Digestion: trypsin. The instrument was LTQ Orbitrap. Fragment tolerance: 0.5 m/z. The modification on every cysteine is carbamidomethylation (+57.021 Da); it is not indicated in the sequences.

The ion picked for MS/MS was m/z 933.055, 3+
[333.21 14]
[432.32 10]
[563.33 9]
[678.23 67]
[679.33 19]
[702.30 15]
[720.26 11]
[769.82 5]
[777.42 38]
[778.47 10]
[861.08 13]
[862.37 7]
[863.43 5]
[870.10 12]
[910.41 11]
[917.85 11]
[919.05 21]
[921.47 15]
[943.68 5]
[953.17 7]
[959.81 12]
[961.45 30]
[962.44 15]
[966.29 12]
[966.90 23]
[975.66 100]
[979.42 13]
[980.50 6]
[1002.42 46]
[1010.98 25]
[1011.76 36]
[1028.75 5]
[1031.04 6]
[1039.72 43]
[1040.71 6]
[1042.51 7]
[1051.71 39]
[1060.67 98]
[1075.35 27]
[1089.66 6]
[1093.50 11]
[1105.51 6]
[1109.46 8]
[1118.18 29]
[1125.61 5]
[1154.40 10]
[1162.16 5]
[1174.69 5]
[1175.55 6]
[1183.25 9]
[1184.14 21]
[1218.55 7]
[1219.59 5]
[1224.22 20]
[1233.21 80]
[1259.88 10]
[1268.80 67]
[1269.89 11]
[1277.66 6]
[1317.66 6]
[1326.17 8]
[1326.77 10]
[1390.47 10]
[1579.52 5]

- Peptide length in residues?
  The peptide is 26 residues long.

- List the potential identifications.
  TASCAGTACVNS[Phospho]FGDEQLAVDMVADK (99%)

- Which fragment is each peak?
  {"333.21": "y3", "432.32": "y4", "563.33": "y5", "678.23": "y6", "679.33": "y6 isotope", "702.30": "b8-H2O", "720.26": "b8", "777.42": "y7", "778.47": "y7 isotope", "861.08": "y16-H3PO4++", "862.37": "b9-H2O", "863.43": "b9-H2O isotope", "870.10": "b17-H3PO4++", "919.05": "b17++", "959.81": "y17++", "961.45": "y9 or b10-H2O", "975.66": "b18++", "979.42": "b10", "980.50": "b10 isotope", "1010.98": "b19++", "1011.76": "b20-H3PO4++", "1039.72": "y18++", "1051.71": "b20-H2O++", "1060.67": "b20++", "1075.35": "y19++ or b11-H2O", "1089.66": "y10", "1093.50": "b11", "1118.18": "b21++", "1125.61": "y20++", "1154.40": "y21++", "1174.69": "b22-H2O++", "1184.14": "b23-H3PO4++", "1218.55": "y11", "1224.22": "b23-H2O++", "1233.21": "b23++", "1268.80": "b24++", "1326.17": "b25++", "1390.47": "b13-NH3", "1579.52": "b15"}

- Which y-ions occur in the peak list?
  y3, y4, y5, y6, y7, y10, y11, y17, y18, y20 and y21.

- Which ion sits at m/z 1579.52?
  The m/z 1579.52 peak is b15, meaning the first 15 residues (TASCAGTACVNSFGD), charge 1+.

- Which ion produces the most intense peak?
  The ion at m/z 975.66 is b18++, corresponding to the first 18 residues (TASCAGTACVNSFGDEQL), charge 2+.

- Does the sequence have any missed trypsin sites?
  No, none.